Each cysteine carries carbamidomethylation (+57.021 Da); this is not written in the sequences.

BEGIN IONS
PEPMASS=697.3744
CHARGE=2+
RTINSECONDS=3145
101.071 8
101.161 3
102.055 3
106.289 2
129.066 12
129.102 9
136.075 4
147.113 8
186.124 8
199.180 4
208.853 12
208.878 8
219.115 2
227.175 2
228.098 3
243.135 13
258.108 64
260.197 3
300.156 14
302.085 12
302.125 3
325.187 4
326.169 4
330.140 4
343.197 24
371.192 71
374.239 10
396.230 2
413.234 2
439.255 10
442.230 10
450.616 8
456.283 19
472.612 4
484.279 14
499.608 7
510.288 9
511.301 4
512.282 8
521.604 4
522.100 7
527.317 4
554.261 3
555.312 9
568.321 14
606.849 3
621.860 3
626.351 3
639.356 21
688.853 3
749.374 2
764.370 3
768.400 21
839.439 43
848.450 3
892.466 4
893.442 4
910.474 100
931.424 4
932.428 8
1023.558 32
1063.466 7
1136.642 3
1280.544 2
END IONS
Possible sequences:
* AGELIAAEAGHNLK (almost certain)
Modifications: none
Theoretical neutral mass: 1392.7361 Da
Precursor mass error: -1.3 ppm
Matched intensity: 76%
Backbone bonds with an ion: 12 of 13
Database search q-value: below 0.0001
Taxon: Liquorilactobacillus hordei
Precursor neutral mass: 1392.734 Da
Order taken from the database: A1-G2
Explained peaks:
ion	m/z
a2+	101.071
Imm-E	102.055
b2+	129.066
y1-H2O+	129.102
y1+	147.113
internal LI-CO	199.180
internal LI	227.175
internal EL	243.135
b3+	258.108
y2+	260.197
internal GEL	300.156
a4+	343.197
b4+	371.192
y3+	374.239
a5+	456.283
b5+	484.279
y4+	511.301
y10++	512.282
a6+	527.317
b6+	555.312
y5+	568.321
b7+	626.351
y6+	639.356
y7+	768.400
y8+	839.439
y9-H2O+	892.466
y9-NH3+	893.442
y9+	910.474
y10+	1023.558
y11+	1136.642

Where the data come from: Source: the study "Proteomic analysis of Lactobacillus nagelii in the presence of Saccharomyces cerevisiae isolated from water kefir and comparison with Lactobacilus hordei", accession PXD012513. The sample: organism: Liquorilactobacillus hordei; strain: TMW 1.1822; material: whole culture cells; treatment: none (single culture); time: 10 hour; medium: water kefir medium. For digestion, trypsin was used. Fragmentation was carried out by HCD, with Q Exactive HF as the instrument.